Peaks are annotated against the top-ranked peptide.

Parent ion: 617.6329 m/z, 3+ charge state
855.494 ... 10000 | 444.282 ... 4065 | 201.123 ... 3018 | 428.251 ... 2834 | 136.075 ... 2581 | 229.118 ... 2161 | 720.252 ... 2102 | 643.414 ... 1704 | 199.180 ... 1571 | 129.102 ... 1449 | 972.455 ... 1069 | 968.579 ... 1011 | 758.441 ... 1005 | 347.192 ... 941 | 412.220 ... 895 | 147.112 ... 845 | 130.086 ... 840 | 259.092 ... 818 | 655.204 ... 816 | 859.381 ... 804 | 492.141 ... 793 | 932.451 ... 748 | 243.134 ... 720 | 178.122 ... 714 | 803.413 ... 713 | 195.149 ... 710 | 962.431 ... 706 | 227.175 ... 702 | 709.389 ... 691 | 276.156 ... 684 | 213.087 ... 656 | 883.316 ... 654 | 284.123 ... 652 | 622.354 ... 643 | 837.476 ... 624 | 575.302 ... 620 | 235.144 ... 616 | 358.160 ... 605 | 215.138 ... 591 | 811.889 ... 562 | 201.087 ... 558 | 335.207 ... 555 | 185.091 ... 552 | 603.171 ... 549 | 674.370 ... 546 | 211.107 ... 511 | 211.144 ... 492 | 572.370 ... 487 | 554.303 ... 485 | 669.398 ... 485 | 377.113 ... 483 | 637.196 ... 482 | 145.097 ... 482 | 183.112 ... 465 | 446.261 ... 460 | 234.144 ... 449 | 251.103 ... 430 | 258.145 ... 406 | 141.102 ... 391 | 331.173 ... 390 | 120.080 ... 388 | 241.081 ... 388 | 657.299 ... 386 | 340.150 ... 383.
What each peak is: 147.112 y(1), 234.144 y(2), 444.282 y(4), 643.414 y(6), 758.441 y(7), 855.494 y(8), 428.251 y(8)(2+), 968.579 y(9), 811.889 y(15)(2+), 229.118 b(2), 720.252 b(7), 883.316 b(8), 129.102 y(1)-H2O, 130.086 y(1)-NH3, 837.476 y(8)-H2O, 211.107 b(2)-H2O, 201.123 a(2), 185.091 internal-PD-CO, 211.144 internal-IP, 213.087 internal-PD, 284.123 internal-PDA, 377.113 internal-DGGM[+15.9949], 412.220 internal-PDAK, 622.354 internal-PDAKPL, 136.075 Imm-Y
Best hit: VEDGGM[+15.9949]DYIPDAKPLSK 0.99
Mods: oxidation on M6 | Chemical formula: C80H127N19O29S | Monoisotopic mass: 1849.8768 Da | Mass error: +0.0 ppm | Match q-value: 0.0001 | Precursor neutral mass: 1849.877 Da | Residues the ladder does not order: V1-E2, D3-D7, A12-K13, P14-L15

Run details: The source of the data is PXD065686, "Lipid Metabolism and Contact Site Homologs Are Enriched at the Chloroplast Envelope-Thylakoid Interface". The material is from Lathyrus oleraceus. Recorded for this sample: material: chloroplast membrane fraction; extract: sucrose gradient membrane fraction, in-gel tryptic digest. The protein sample was treated with trypsin for digestion. Note that the instrument was Orbitrap Eclipse.